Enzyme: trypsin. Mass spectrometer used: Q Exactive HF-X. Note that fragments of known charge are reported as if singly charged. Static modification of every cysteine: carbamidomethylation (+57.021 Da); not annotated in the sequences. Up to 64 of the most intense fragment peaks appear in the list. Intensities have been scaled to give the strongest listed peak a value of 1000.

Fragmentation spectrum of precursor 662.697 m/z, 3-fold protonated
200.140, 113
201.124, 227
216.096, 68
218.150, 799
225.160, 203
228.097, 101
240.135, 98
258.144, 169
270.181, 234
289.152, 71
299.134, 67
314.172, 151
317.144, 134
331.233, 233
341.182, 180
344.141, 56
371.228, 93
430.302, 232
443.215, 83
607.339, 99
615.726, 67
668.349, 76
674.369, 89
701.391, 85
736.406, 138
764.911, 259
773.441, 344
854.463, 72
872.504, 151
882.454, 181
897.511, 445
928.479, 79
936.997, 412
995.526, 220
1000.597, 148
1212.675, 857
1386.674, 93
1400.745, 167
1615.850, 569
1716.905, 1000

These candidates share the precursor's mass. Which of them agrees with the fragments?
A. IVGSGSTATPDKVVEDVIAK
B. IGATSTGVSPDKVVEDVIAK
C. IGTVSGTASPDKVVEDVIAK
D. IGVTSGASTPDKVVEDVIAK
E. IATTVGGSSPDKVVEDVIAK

D, that is, IGVTSGASTPDKVVEDVIAK. Matching b and y ions: 11 for A, 9 for B, 13 for C, 16 for D and 9 for E.

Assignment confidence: 0.99
Explained peaks: 200.14 -> y2-H2O | 201.12 -> y2-NH3 | 216.10 -> int SGA | 218.15 -> y2 | 240.14 -> int GVT-H2O | 258.14 -> int GVT | 270.18 -> b3 | 317.14 -> int TSGA | 331.23 -> y3 | 341.18 -> int PDK | 371.23 -> b4 | 430.30 -> y4 | 443.22 -> int VVED | 674.37 -> y6 | 736.41 -> y14^2+ | 764.91 -> y15^2+ | 773.44 -> y7 | 872.50 -> y8 | 928.48 -> y19-NH3^2+ | 937.00 -> y19^2+ | 1000.60 -> y9 | 1212.68 -> y11 | 1400.75 -> y13 | 1615.85 -> y16 | 1716.91 -> y17